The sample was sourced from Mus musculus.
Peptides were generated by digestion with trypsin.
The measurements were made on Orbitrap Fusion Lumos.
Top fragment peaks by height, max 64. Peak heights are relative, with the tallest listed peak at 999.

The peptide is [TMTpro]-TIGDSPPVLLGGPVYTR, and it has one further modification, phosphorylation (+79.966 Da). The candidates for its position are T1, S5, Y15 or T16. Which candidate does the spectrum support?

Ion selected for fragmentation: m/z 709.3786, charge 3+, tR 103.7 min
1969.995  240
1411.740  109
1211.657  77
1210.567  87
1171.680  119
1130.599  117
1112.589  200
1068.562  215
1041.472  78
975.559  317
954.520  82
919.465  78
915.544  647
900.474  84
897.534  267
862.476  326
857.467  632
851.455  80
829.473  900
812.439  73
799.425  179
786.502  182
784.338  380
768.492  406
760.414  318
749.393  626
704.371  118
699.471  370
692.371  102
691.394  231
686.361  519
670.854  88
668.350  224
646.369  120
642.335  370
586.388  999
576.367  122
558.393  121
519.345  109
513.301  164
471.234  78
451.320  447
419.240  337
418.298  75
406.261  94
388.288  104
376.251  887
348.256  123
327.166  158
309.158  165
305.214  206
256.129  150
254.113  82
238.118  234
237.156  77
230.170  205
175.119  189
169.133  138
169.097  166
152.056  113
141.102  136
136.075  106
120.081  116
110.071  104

The position is S5, as in [TMTpro]-TIGDS[Phospho]PPVLLGGPVYTR. The site that agrees with b2 at 519.345, b3 at 576.367 and b4 at 691.394 is S5 and not T1. Placement on S5 fits y7 at 749.393, y8 at 862.476 and y9 at 975.559; placement on Y15 does not. The assignment to S5 agrees with y7 at 749.393, y8 at 862.476 and y9 at 975.559, while the assignment to T16 does not.

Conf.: very strong
Peaks accounted for:
* 175.119 = y1
* 692.371 = y6
* 749.393 = y7
* 862.476 = y8
* 975.559 = y9
* 1171.680 = y11
* 406.261 = b1
* 519.345 = b2
* 576.367 = b3
* 691.394 = b4
* 760.414 = b5-98
* 857.467 = b6-98
* 954.520 = b7-98
* 136.075 = imm Y
* 305.214 = cleaved tag